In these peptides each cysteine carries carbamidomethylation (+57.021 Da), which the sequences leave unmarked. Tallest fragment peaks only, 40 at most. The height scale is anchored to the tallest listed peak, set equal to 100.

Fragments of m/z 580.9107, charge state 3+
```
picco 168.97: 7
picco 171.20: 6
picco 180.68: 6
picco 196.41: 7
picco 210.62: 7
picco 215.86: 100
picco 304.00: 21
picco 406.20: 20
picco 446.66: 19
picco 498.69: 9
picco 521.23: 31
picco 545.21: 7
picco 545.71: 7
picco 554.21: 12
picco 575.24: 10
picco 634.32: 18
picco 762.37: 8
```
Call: [+42.0106]-SGDHSHNDSQIDSGSR [0.90]
PTMs: acetylation on the N-terminus | Monoisotopic mass: 1739.7095 Da | Precursor mass error: +0.4 ppm | Bond coverage: 5 of 15 | Source protein: DNA topoisomerase I (top1a, Q1ED17) | Residues: 2-17 | Species: Danio rerio | Neutral mass: 1739.710 Da | Order not shown by the fragments: S1-D8, S13-R16
Identified fragments:
y4 406.20
y5 521.23
y6 634.32
y7 762.37
b8++ 446.66
b10++ 554.21
p-NH3+++ 575.24

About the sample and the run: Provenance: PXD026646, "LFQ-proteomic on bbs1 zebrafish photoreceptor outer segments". The analysed material came from Danio rerio. The sample: material: photoreceptor outer segments (retina); genotype: bbs1 knockout; time: adult, 5 months; extract: sucrose gradient enriched outer segments. Enzyme: trypsin. Measured on Q Exactive HF (HCD).